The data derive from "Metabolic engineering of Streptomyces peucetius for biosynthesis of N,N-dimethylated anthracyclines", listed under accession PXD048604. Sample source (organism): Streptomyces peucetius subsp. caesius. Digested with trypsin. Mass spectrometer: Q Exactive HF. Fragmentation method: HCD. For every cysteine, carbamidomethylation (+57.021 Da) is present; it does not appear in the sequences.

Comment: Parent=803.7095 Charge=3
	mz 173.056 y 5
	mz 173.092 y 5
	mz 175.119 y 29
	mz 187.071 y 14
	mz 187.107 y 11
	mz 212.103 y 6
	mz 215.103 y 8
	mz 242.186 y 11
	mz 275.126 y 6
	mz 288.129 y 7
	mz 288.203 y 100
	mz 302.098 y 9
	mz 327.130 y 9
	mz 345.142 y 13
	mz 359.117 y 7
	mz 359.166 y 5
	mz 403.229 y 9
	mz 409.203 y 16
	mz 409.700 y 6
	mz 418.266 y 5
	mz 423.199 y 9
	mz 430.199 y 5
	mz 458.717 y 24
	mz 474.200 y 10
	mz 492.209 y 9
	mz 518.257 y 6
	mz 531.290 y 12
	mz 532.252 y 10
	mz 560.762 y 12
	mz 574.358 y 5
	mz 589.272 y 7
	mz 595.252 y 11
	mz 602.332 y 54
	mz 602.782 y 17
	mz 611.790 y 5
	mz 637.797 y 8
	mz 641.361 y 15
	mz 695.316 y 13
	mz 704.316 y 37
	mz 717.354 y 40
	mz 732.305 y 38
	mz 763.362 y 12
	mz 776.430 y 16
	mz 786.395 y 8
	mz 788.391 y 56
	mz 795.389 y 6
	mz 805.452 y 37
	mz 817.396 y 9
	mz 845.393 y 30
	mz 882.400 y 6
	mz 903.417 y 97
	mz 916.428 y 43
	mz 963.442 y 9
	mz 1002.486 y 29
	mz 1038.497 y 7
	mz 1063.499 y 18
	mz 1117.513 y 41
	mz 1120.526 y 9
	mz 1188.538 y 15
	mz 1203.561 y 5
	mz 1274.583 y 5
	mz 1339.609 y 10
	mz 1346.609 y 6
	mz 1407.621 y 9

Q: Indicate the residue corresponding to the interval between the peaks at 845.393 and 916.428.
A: Spacing 71.035 -> alanine (A), residue mass 71.037.

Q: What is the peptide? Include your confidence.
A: N[+0.9840]GEGVHHIAFGTADVDADAQDIR (confidence 98%)

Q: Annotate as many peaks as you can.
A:
173.056 → b2
173.092 → TA internal
175.119 → y1
187.071 → GE internal
187.107 → DV-CO internal
215.103 → DV internal
275.126 → HH internal
288.203 → y2
302.098 → b3
345.142 → GTAD internal
359.117 → b4
403.229 → y3
423.199 → b8(2+)
458.717 → b9(2+)
531.290 → y4
532.252 → b10(2+)
560.762 → b11(2+)
595.252 → b6
602.332 → y5
637.797 → b13-H2O(2+)
695.316 → b14-H2O(2+)
704.316 → b14(2+)
717.354 → y6
732.305 → b7
788.391 → y7
817.396 → a8
845.393 → b8
903.417 → y8
916.428 → b9
1002.486 → y9
1063.499 → b10
1117.513 → y10
1120.526 → b11
1188.538 → y11
1203.561 → b12-H2O
1274.583 → b13-H2O
1346.609 → y13
1407.621 → b14

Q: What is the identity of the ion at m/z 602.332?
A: m/z 602.332, ion y5, the last 5 residues (AQDIR), charge 1+.

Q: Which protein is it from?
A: Methylmalonyl-CoA epimerase (mce, A0ABY6IBQ7), residues 78 to 100.

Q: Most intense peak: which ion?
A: Peak m/z 288.203 -> y2: the last 2 residues (IR), charge 1+.